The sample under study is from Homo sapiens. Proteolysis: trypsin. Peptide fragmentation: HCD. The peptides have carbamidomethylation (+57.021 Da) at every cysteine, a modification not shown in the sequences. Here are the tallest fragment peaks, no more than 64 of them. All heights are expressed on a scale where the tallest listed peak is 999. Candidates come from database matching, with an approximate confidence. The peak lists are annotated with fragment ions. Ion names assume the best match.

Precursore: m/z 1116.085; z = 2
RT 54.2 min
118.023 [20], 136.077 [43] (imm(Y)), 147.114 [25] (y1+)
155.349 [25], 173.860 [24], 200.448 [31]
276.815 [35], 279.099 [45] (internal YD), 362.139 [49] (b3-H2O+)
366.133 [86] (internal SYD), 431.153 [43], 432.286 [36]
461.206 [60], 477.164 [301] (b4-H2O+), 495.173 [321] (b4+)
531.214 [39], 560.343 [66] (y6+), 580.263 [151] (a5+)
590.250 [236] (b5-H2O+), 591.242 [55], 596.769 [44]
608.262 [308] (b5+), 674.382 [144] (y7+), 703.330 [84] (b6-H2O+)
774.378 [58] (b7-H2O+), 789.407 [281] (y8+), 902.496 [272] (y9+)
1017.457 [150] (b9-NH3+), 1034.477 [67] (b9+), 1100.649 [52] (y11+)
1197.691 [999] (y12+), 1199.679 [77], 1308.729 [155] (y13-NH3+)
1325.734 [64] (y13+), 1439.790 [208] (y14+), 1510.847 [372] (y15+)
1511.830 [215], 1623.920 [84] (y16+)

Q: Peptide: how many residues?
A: Its length is 21 residues.

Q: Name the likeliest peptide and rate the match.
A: ESYDIIANQPVVIDNGSGVIK
Confidence in the match: confident, 99%

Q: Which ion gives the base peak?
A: The peak at m/z 1197.691 comes from y12+, that is, the last 12 residues (PVVIDNGSGVIK), charge 1+.